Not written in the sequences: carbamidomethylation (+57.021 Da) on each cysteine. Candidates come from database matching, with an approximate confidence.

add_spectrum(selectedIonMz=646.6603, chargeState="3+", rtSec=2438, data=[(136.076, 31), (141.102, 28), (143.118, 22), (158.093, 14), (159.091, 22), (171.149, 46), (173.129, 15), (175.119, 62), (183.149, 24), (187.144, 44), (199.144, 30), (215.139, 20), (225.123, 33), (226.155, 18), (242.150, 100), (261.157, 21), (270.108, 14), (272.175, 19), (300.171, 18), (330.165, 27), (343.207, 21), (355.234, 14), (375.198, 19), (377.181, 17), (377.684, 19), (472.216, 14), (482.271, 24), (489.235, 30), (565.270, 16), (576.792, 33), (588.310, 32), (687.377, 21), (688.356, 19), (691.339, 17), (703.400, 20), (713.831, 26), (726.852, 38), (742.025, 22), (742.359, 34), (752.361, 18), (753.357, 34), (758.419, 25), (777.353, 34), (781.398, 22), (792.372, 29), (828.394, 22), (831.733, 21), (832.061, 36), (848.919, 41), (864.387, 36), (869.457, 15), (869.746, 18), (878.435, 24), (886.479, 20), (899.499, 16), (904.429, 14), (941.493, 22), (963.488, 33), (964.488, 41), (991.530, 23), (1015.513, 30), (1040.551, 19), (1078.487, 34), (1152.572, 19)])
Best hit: IQLMGGWHEQAVVNNGGK
Conf.: almost certain, 99%
Formula: C84H132N26O25S | Theoretical neutral mass: 1936.9578 Da | Explained intensity: 34% | Bond coverage: 12 of 17 | Protein: Short-chain dehydrogenase/reductase (FRAAL3422, Q0RK92) | Residues: 264-281 | Protein's organism: Frankia alni | Precursor neutral mass: 1936.959 Da | Order taken from the database: I1-Q2, G5-W7, G16-K18
Ion assignments: y3 +GGK at 261.157, y4 +N at 375.198, y5 +N at 489.235, y6 +V at 588.310, y7 +V at 687.377, y8 +A at 758.419, y9 +Q at 886.479, y10 +E at 1015.513, y11 +H at 1152.572, y11^2+ at 576.792, y14^2+ +GGW at 726.852, y15^2+ +M at 792.372, y16^2+ +L at 848.919, b2 +IQ at 242.150, b3 +L at 355.234, y5-17 at 472.216, y9-17 at 869.457, y17-17^2+ at 904.429, b2-17 at 225.123, W immonium at 159.091

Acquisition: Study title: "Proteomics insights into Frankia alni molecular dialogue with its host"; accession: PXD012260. Derived from Frankia alni ACN14a. The sample: strain: ACN14a. Peptides were generated by digestion with trypsin. Data acquired on Q Exactive.